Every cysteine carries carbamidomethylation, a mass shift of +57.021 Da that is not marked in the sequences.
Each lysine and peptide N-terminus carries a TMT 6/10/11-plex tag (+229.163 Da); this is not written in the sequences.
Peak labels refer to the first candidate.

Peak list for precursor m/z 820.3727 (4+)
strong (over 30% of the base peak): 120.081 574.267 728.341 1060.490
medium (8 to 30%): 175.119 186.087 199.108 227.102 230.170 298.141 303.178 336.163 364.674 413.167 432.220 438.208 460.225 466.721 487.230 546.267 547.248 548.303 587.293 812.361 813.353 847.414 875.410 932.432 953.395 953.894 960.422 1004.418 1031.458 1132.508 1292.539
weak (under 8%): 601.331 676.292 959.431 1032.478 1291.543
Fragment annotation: [(175.119, "y1 +R"), (303.178, "y2 +Q"), (432.220, "y3 +E"), (546.267, "y4 +N"), (812.361, "y6 +HE"), (959.431, "y7 +F"), (1291.543, "y10 +CTA"), (953.395, "y16^2"), (460.225, "b2 +DD"), (574.267, "b3 +N"), (728.341, "b5 +PG"), (875.410, "b6 +F"), (932.432, "b7 +G"), (1060.490, "b8 +Q"), (847.414, "a6"), (186.087, "int GQ"), (199.108, "int TP"), (227.102, "int PE"), (298.141, "int PEA"), (413.167, "int PEAD"), (487.230, "int PGFGQ"), (120.081, "Imm-F"), (230.170, "intact tag"), (953.894, "y16^2 iso1")]
Potential peptides:
- DDNPGFGQLVTPEADAMCTAFHENEQR - 0.99
Mods: only the fixed ones
Formula: C135[13C]4H209N38[15N]O49S2
Error: +0.3 ppm
Matched intensity: 77%
Backbone bonds with an ion: 14 of 26
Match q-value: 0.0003
Source protein: Albumin (ALB, P49064)
Measured neutral mass: 3277.462 Da
Order not fixed by the main ion series: D1-D2, P4-G5, L9-T11, P12-M17, C18-A20, H22-E23

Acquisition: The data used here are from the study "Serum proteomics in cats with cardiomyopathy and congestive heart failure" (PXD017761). Sample source (organism): Felis catus. Protein cleavage by trypsin. What were the spectra measured on? Q Exactive.